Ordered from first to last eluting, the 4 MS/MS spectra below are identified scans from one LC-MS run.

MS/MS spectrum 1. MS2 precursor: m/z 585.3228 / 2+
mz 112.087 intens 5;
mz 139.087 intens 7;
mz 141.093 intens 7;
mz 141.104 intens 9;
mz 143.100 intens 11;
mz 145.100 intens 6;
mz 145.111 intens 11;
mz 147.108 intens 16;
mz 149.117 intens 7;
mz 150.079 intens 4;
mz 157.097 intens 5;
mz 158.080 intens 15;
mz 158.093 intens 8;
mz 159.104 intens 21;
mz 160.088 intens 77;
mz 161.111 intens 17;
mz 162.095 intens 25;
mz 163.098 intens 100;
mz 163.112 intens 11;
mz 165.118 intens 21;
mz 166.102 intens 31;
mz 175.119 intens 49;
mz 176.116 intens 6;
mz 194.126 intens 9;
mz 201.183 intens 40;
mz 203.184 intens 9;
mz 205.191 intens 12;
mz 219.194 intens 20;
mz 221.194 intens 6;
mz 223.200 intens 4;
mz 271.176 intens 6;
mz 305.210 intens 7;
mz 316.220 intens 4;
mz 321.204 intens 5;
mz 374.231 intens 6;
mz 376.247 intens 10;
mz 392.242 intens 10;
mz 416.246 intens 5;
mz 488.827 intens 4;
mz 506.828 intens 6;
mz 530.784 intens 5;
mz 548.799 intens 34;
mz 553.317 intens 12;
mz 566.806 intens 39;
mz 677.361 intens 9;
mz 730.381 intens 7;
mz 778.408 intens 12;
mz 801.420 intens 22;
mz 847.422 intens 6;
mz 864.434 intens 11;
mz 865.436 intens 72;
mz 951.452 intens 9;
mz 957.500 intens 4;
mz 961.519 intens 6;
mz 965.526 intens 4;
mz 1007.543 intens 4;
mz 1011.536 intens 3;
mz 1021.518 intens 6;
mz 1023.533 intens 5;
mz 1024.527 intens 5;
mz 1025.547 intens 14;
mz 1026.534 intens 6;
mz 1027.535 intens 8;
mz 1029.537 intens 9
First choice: (+304.21)-STGSGSTLR (90%)
Share of listed intensity explained: 12%
Organism: Acanthochromis polyacanthus
Matched peaks:
mz 112.087 intens 5 immonium R-NH3;
mz 139.087 intens 7 ?;
mz 141.093 intens 7 ?;
mz 141.104 intens 9 ?;
mz 143.100 intens 11 ?;
mz 145.100 intens 6 ?;
mz 145.111 intens 11 ?;
mz 147.108 intens 16 ?;
mz 149.117 intens 7 ?;
mz 150.079 intens 4 ?;
mz 157.097 intens 5 ?;
mz 158.080 intens 15 ?;
mz 158.093 intens 8 y1-NH3;
mz 159.104 intens 21 ?;
mz 160.088 intens 77 ?;
mz 161.111 intens 17 ?;
mz 162.095 intens 25 ?;
mz 163.098 intens 100 ?;
mz 163.112 intens 11 ?;
mz 165.118 intens 21 ?;
mz 166.102 intens 31 ?;
mz 175.119 intens 49 y1;
mz 176.116 intens 6 ?;
mz 194.126 intens 9 ?;
mz 201.183 intens 40 ?;
mz 203.184 intens 9 ?;
mz 205.191 intens 12 ?;
mz 219.194 intens 20 ?;
mz 221.194 intens 6 ?;
mz 223.200 intens 4 ?;
mz 271.176 intens 6 y2-NH3;
mz 305.210 intens 7 intact tag;
mz 316.220 intens 4 ?;
mz 321.204 intens 5 ?;
mz 374.231 intens 6 ?;
mz 376.247 intens 10 ?;
mz 392.242 intens 10 b1;
mz 416.246 intens 5 ?;
mz 488.827 intens 4 ?;
mz 506.828 intens 6 ?;
mz 530.784 intens 5 ?;
mz 548.799 intens 34 ?;
mz 553.317 intens 12 ?;
mz 566.806 intens 39 ?;
mz 677.361 intens 9 y7;
mz 730.381 intens 7 ?;
mz 778.408 intens 12 y8;
mz 801.420 intens 22 ?;
mz 847.422 intens 6 ?;
mz 864.434 intens 11 b7-H2O;
mz 865.436 intens 72 ?;
mz 951.452 intens 9 ?;
mz 957.500 intens 4 ?;
mz 961.519 intens 6 ?;
mz 965.526 intens 4 ?;
mz 1007.543 intens 4 ?;
mz 1011.536 intens 3 ?;
mz 1021.518 intens 6 ?;
mz 1023.533 intens 5 ?;
mz 1024.527 intens 5 ?;
mz 1025.547 intens 14 ?;
mz 1026.534 intens 6 ?;
mz 1027.535 intens 8 ?;
mz 1029.537 intens 9 ?

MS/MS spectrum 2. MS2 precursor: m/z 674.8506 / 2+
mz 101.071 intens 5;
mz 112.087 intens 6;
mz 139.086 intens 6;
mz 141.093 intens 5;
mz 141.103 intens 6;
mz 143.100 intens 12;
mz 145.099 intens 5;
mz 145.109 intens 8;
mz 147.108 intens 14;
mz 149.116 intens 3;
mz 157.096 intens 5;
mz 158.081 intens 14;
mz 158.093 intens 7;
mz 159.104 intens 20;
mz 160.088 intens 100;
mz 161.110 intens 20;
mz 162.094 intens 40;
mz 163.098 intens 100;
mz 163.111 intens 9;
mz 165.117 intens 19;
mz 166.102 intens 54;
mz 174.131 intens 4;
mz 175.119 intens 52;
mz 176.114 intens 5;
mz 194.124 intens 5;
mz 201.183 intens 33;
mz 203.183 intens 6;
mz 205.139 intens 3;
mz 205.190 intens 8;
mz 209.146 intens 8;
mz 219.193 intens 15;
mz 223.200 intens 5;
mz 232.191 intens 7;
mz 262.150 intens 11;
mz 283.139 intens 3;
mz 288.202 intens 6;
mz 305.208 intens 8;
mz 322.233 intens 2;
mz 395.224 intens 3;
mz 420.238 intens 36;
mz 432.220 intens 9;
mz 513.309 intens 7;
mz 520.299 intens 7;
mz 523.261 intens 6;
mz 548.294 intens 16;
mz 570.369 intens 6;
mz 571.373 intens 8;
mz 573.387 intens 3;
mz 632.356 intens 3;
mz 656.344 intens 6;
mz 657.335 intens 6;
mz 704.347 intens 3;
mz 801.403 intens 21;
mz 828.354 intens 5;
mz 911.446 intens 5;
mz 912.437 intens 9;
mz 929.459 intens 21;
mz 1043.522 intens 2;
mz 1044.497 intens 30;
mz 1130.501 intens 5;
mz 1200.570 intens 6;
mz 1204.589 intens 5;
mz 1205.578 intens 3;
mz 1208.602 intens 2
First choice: (+304.21)-DQPGQAAAMR (99%)
Share of listed intensity explained: 22%
Matched peaks:
mz 101.071 intens 5 immonium Q;
mz 112.087 intens 6 immonium R-NH3;
mz 139.086 intens 6 ?;
mz 141.093 intens 5 ?;
mz 141.103 intens 6 ?;
mz 143.100 intens 12 ?;
mz 145.099 intens 5 ?;
mz 145.109 intens 8 ?;
mz 147.108 intens 14 ?;
mz 149.116 intens 3 ?;
mz 157.096 intens 5 ?;
mz 158.081 intens 14 ?;
mz 158.093 intens 7 y1-NH3;
mz 159.104 intens 20 ?;
mz 160.088 intens 100 ?;
mz 161.110 intens 20 ?;
mz 162.094 intens 40 ?;
mz 163.098 intens 100 ?;
mz 163.111 intens 9 ?;
mz 165.117 intens 19 ?;
mz 166.102 intens 54 ?;
mz 174.131 intens 4 ?;
mz 175.119 intens 52 y1;
mz 176.114 intens 5 ?;
mz 194.124 intens 5 ?;
mz 201.183 intens 33 ?;
mz 203.183 intens 6 ?;
mz 205.139 intens 3 ?;
mz 205.190 intens 8 ?;
mz 209.146 intens 8 ?;
mz 219.193 intens 15 ?;
mz 223.200 intens 5 ?;
mz 232.191 intens 7 ?;
mz 262.150 intens 11 ?;
mz 283.139 intens 3 ?;
mz 288.202 intens 6 ?;
mz 305.208 intens 8 intact tag;
mz 322.233 intens 2 ?;
mz 395.224 intens 3 ?;
mz 420.238 intens 36 b1;
mz 432.220 intens 9 ?;
mz 513.309 intens 7 ?;
mz 520.299 intens 7 a2;
mz 523.261 intens 6 ?;
mz 548.294 intens 16 b2;
mz 570.369 intens 6 ?;
mz 571.373 intens 8 ?;
mz 573.387 intens 3 ?;
mz 632.356 intens 3 ?;
mz 656.344 intens 6 ?;
mz 657.335 intens 6 ?;
mz 704.347 intens 3 y7;
mz 801.403 intens 21 y8;
mz 828.354 intens 5 ?;
mz 911.446 intens 5 ?;
mz 912.437 intens 9 y9-NH3;
mz 929.459 intens 21 y9;
mz 1043.522 intens 2 b8;
mz 1044.497 intens 30 ?;
mz 1130.501 intens 5 ?;
mz 1200.570 intens 6 ?;
mz 1204.589 intens 5 ?;
mz 1205.578 intens 3 ?;
mz 1208.602 intens 2 ?

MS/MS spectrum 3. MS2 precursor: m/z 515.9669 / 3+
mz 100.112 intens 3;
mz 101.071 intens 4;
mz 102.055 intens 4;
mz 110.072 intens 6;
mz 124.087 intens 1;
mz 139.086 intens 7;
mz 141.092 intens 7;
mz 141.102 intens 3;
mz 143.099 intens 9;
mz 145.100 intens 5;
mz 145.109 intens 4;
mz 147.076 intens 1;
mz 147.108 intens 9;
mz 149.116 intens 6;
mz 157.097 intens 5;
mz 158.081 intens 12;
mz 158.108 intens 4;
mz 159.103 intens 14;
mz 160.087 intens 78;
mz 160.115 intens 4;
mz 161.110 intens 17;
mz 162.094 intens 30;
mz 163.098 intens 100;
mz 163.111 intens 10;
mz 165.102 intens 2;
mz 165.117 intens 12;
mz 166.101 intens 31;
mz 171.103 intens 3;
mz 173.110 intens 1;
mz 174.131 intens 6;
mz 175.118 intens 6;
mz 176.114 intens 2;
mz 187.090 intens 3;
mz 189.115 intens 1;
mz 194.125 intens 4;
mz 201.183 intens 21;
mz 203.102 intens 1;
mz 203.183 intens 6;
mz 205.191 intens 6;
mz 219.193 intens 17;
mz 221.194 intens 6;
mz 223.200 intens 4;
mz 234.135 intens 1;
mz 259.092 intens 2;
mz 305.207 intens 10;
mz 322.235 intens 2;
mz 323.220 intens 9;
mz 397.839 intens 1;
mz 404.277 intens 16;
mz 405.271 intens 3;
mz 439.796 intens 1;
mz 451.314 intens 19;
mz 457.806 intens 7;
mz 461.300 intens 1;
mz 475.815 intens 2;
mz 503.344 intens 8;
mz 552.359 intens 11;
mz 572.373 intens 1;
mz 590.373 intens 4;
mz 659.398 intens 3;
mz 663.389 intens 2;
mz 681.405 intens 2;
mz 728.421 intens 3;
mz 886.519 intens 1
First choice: (+304.21)-VVSSSTETK(+304.21) (90%)
Share of listed intensity explained: 13%
Organism: Acanthochromis polyacanthus
Matched peaks:
mz 100.112 intens 3 ?;
mz 101.071 intens 4 ?;
mz 102.055 intens 4 ?;
mz 110.072 intens 6 ?;
mz 124.087 intens 1 ?;
mz 139.086 intens 7 ?;
mz 141.092 intens 7 ?;
mz 141.102 intens 3 ?;
mz 143.099 intens 9 ?;
mz 145.100 intens 5 ?;
mz 145.109 intens 4 ?;
mz 147.076 intens 1 ?;
mz 147.108 intens 9 ?;
mz 149.116 intens 6 ?;
mz 157.097 intens 5 ?;
mz 158.081 intens 12 ?;
mz 158.108 intens 4 ?;
mz 159.103 intens 14 ?;
mz 160.087 intens 78 ?;
mz 160.115 intens 4 ?;
mz 161.110 intens 17 ?;
mz 162.094 intens 30 ?;
mz 163.098 intens 100 ?;
mz 163.111 intens 10 ?;
mz 165.102 intens 2 ?;
mz 165.117 intens 12 ?;
mz 166.101 intens 31 ?;
mz 171.103 intens 3 ?;
mz 173.110 intens 1 ?;
mz 174.131 intens 6 ?;
mz 175.118 intens 6 ?;
mz 176.114 intens 2 ?;
mz 187.090 intens 3 ?;
mz 189.115 intens 1 ?;
mz 194.125 intens 4 ?;
mz 201.183 intens 21 ?;
mz 203.102 intens 1 ?;
mz 203.183 intens 6 ?;
mz 205.191 intens 6 ?;
mz 219.193 intens 17 ?;
mz 221.194 intens 6 ?;
mz 223.200 intens 4 ?;
mz 234.135 intens 1 ?;
mz 259.092 intens 2 ?;
mz 305.207 intens 10 intact tag;
mz 322.235 intens 2 ?;
mz 323.220 intens 9 ?;
mz 397.839 intens 1 ?;
mz 404.277 intens 16 b1;
mz 405.271 intens 3 ?;
mz 439.796 intens 1 ?;
mz 451.314 intens 19 y1;
mz 457.806 intens 7 ?;
mz 461.300 intens 1 ?;
mz 475.815 intens 2 ?;
mz 503.344 intens 8 b2;
mz 552.359 intens 11 y2;
mz 572.373 intens 1 ?;
mz 590.373 intens 4 b3;
mz 659.398 intens 3 b4-H2O;
mz 663.389 intens 2 y3-H2O;
mz 681.405 intens 2 y3;
mz 728.421 intens 3 ?;
mz 886.519 intens 1 ?

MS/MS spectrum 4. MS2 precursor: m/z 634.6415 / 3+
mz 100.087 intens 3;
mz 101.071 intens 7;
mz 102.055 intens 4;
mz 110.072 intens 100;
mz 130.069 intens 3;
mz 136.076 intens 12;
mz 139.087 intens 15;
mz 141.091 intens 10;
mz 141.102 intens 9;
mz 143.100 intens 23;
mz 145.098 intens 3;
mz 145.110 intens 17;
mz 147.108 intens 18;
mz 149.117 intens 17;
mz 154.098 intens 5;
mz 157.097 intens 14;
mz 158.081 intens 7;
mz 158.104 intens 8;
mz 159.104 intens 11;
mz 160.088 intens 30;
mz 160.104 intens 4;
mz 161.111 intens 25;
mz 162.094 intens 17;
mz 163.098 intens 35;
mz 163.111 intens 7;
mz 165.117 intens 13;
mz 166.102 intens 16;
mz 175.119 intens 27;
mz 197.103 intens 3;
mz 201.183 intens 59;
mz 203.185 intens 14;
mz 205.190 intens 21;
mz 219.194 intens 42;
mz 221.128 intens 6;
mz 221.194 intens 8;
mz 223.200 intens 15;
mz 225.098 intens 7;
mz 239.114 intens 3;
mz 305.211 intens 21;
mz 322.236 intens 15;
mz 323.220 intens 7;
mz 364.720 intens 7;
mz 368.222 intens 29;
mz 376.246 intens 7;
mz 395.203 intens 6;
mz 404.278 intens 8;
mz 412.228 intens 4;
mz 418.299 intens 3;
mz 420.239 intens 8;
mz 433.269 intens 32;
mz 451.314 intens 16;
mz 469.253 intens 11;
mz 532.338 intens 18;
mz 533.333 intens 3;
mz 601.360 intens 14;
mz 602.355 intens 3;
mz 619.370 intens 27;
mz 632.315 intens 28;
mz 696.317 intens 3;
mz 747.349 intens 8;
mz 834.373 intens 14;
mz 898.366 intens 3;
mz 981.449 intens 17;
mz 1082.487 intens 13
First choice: (+304.21)-QVSHTFSDYGPGM(+15.99)R (90%)
Share of listed intensity explained: 35%
Organism: Acanthochromis polyacanthus
Matched peaks:
mz 100.087 intens 3 ?;
mz 101.071 intens 7 immonium Q;
mz 102.055 intens 4 ?;
mz 110.072 intens 100 immonium H;
mz 130.069 intens 3 ?;
mz 136.076 intens 12 immonium Y;
mz 139.087 intens 15 ?;
mz 141.091 intens 10 ?;
mz 141.102 intens 9 ?;
mz 143.100 intens 23 ?;
mz 145.098 intens 3 ?;
mz 145.110 intens 17 ?;
mz 147.108 intens 18 ?;
mz 149.117 intens 17 ?;
mz 154.098 intens 5 ?;
mz 157.097 intens 14 ?;
mz 158.081 intens 7 ?;
mz 158.104 intens 8 ?;
mz 159.104 intens 11 ?;
mz 160.088 intens 30 ?;
mz 160.104 intens 4 ?;
mz 161.111 intens 25 ?;
mz 162.094 intens 17 ?;
mz 163.098 intens 35 ?;
mz 163.111 intens 7 ?;
mz 165.117 intens 13 ?;
mz 166.102 intens 16 ?;
mz 175.119 intens 27 y1;
mz 197.103 intens 3 ?;
mz 201.183 intens 59 ?;
mz 203.185 intens 14 ?;
mz 205.190 intens 21 ?;
mz 219.194 intens 42 ?;
mz 221.128 intens 6 ?;
mz 221.194 intens 8 ?;
mz 223.200 intens 15 ?;
mz 225.098 intens 7 ?;
mz 239.114 intens 3 ?;
mz 305.211 intens 21 intact tag;
mz 322.236 intens 15 ?;
mz 323.220 intens 7 ?;
mz 364.720 intens 7 ?;
mz 368.222 intens 29 ?;
mz 376.246 intens 7 ?;
mz 395.203 intens 6 ?;
mz 404.278 intens 8 ?;
mz 412.228 intens 4 y4-CH4SO;
mz 418.299 intens 3 ?;
mz 420.239 intens 8 b5-H2O++;
mz 433.269 intens 32 b1;
mz 451.314 intens 16 ?;
mz 469.253 intens 11 y5-CH4SO;
mz 532.338 intens 18 b2;
mz 533.333 intens 3 ?;
mz 601.360 intens 14 b3-H2O;
mz 602.355 intens 3 ?;
mz 619.370 intens 27 b3;
mz 632.315 intens 28 y6-CH4SO;
mz 696.317 intens 3 y6;
mz 747.349 intens 8 ?;
mz 834.373 intens 14 y8-CH4SO;
mz 898.366 intens 3 y8;
mz 981.449 intens 17 ?;
mz 1082.487 intens 13 y10-CH4SO

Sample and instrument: Sample: Acanthochromis polyacanthus. Recorded for this sample: material: whole brain; time: juvenile, 5 weeks old; extract: protein, tryptic peptides, SCX fractionated; mixed channels: control and elevated CO2 (short-term, long-term, inter-generational) for sensitive and tolerant parental phenotypes. Proteolysis: trypsin. The mass spectrometer was Q Exactive HF.